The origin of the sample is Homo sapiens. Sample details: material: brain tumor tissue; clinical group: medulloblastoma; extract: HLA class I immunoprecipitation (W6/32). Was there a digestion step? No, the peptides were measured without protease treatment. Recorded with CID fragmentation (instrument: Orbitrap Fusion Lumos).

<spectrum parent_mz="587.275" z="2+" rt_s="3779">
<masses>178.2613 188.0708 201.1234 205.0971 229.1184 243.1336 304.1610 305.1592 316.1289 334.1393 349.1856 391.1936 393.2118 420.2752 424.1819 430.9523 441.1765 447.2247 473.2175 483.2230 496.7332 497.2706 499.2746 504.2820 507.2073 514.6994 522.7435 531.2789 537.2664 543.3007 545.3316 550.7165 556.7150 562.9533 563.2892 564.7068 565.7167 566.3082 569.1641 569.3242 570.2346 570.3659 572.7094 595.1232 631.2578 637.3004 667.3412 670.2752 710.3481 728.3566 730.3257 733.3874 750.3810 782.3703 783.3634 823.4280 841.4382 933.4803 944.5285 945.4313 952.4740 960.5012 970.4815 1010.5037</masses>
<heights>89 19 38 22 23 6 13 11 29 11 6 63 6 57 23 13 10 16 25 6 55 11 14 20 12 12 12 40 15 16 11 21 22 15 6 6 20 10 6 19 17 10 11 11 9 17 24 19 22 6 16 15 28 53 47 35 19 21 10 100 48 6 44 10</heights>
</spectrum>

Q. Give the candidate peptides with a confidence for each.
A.
#1 DLYDYISER (0.99)

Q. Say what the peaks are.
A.
  304.1610 y(2)
  391.1936 y(3)
  504.2820 y(4)
  667.3412 y(5)
  782.3703 y(6)
  945.4313 y(7)
  473.2175 y(7)^2+
  229.1184 b(2)
  507.2073 b(4)
  670.2752 b(5)
  783.3634 b(6)
  201.1234 a(2)